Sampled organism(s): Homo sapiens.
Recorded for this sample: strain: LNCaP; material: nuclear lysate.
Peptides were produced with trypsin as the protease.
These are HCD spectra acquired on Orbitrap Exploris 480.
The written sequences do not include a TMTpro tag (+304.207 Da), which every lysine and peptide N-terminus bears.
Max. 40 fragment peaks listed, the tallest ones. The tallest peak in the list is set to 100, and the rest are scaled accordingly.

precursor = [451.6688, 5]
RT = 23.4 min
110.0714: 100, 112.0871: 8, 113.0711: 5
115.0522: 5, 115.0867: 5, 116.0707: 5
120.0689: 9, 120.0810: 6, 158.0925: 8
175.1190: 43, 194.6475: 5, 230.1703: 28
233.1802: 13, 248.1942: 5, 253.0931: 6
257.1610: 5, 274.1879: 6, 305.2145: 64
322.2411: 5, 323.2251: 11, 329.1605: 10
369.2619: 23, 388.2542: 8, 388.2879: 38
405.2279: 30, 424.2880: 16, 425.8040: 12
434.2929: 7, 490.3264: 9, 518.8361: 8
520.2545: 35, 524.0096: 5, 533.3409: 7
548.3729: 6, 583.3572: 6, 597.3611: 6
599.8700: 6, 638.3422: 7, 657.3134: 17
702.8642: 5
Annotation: 110.0714 [imm H]; 112.0871 [imm R-NH3]; 158.0925 [y1-NH3]; 175.1190 [y1]; 253.0931 [internal-HD]; 257.1610 [y2-NH3]; 274.1879 [y2]; 305.2145 [cleaved tag]; 329.1605 [y5²⁺]; 369.2619 [b1²⁺]; 405.2279 [y3]; 425.8040 [b2²⁺]; 490.3264 [b3²⁺]; 518.8361 [b4²⁺]; 520.2545 [y4]; 533.3409 [b6³⁺]; 583.3572 [b5²⁺]; 638.3422 [y8²⁺]; 657.3134 [y5]; 702.8642 [y9²⁺]
ID: KIEGEKHDMVR, firm
PTMs: only the fixed ones
Elemental formula: C80[13C]21H171N21[15N]6O27S
Calculated mass: 2253.3085 Da
Error: -0.4 ppm
Share of listed intensity explained: 68%
Backbone bonds with an ion: 10 of 10
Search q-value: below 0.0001
Protein match: Beta-catenin-like protein 1 (CTNNBL1, Q8WYA6)
Location: 458-468
Protein's organism: Homo sapiens
Measured neutral mass: 2253.308 Da